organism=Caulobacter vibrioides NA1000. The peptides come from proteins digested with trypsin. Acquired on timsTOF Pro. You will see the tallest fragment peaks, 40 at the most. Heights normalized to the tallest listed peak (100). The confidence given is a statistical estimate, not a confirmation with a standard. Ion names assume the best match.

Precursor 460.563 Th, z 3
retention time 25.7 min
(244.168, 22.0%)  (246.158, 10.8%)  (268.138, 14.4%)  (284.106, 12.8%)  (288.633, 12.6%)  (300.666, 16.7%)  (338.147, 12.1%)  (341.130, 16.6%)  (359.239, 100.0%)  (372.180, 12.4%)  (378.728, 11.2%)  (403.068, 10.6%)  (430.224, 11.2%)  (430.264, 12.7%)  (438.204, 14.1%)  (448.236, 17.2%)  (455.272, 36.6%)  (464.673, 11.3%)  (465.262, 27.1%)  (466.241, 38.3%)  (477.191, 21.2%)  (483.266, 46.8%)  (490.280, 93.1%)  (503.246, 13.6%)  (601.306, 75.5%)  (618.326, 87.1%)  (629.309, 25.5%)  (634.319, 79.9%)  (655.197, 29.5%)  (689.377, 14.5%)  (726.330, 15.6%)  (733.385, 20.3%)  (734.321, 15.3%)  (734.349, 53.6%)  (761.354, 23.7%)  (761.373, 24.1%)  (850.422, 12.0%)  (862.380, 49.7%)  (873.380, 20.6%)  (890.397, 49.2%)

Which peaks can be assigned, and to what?
246.158 (y2), 359.239 (y3), 490.280 (y4), 734.349 (y6), 483.266 (b4), 761.354 (b6), 890.397 (b7), 601.306 (y5-H2O), 268.138 (b2-NH3), 466.241 (b4-NH3), 629.309 (b5-NH3), 372.180 (b6-H2O++), 455.272 (a4)

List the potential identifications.
QRPTYDEMLAR (prob. 0.99)

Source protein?
Diaminopimelate decarboxylase (lysA, A0A0H3C9G7), residues 404 to 414.

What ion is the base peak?
The ion y3 accounts for m/z 359.239: the last 3 residues (LAR), charge 1+.